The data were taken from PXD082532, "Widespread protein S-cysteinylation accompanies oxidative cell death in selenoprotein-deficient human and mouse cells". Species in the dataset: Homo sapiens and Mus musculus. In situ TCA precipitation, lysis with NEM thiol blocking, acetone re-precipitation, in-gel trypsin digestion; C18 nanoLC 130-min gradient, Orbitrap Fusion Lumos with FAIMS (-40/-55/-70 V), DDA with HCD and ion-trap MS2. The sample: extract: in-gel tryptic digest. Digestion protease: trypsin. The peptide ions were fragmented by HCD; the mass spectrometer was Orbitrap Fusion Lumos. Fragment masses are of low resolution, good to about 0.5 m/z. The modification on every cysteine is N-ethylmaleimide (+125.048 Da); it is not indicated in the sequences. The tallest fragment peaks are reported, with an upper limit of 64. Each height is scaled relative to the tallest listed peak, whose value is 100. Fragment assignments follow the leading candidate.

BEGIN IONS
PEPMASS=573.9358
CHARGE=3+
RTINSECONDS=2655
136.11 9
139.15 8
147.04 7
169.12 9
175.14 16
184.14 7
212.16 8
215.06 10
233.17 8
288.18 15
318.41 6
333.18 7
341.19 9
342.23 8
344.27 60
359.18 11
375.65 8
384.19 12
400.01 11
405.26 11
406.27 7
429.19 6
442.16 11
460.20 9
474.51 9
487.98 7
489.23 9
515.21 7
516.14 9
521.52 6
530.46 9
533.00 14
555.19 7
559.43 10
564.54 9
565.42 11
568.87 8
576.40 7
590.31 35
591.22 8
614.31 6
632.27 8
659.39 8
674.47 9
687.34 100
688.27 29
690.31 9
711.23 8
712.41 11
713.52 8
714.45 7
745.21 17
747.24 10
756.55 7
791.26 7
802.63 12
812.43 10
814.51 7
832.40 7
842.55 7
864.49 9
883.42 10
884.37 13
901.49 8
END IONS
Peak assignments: [(687.34, "y6"), (344.27, "y6++"), (590.31, "y5"), (688.27, "y6 M+1"), (175.14, "y1"), (405.26, "y3"), (442.16, "b4-H2O"), (359.18, "b3"), (460.20, "b4"), (341.19, "b3-H2O"), (212.16, "b2"), (591.22, "y5 M+1"), (515.21, "y4-H2O"), (832.40, "b8"), (184.14, "a2")]
Likeliest peptide: NPFTLGDSSNPGQTER (confident, 99%)
Modified residues: none
Molecular formula: C71H110N22O28
Calculated monoisotopic mass: 1718.7860 Da
Precursor mass error: -0.2 ppm
Share of listed intensity explained: 43%
From protein: Zinc finger protein ZPR1 (ZPR1, O75312)
Location: 368-383
Taxon: Homo sapiens
Observed mass: 1718.786 Da